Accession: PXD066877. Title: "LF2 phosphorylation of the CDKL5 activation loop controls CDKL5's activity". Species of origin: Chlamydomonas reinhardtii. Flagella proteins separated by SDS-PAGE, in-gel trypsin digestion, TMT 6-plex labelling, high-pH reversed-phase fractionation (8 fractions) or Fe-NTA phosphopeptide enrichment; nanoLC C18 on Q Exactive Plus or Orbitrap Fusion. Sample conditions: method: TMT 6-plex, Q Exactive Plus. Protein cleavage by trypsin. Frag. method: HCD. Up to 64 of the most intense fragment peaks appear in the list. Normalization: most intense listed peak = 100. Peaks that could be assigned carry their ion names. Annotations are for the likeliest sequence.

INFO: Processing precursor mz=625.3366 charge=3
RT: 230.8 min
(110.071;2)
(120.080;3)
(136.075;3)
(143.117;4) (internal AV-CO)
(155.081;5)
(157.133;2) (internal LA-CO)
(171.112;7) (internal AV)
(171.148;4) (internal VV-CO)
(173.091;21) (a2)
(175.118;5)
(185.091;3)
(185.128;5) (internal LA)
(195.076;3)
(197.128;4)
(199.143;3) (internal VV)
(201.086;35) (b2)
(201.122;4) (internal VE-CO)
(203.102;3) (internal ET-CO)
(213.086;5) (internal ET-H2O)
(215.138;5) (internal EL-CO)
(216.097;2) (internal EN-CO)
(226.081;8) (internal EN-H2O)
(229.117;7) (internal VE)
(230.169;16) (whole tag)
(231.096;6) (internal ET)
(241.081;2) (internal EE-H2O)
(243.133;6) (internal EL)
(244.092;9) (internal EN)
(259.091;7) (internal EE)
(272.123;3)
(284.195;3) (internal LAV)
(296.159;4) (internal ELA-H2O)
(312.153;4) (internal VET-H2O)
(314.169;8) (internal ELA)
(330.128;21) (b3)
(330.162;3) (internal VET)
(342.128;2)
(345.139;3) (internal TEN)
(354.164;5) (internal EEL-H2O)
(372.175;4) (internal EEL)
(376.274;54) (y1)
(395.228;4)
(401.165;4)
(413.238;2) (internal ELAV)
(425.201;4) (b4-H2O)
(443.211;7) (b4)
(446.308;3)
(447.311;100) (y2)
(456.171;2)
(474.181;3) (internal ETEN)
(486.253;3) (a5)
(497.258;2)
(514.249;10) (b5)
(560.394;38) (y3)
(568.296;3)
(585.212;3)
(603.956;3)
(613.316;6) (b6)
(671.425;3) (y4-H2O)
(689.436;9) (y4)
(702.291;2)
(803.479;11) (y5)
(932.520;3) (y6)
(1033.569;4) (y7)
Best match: AEELAVVETENELAK[TMT6plex] (0.99)
Modifications: a TMT 6/10/11-plex tag on K15
Molecular formula: C78[13C]4H137N18[15N]O30
Backbone bonds with an ion: 12 of 14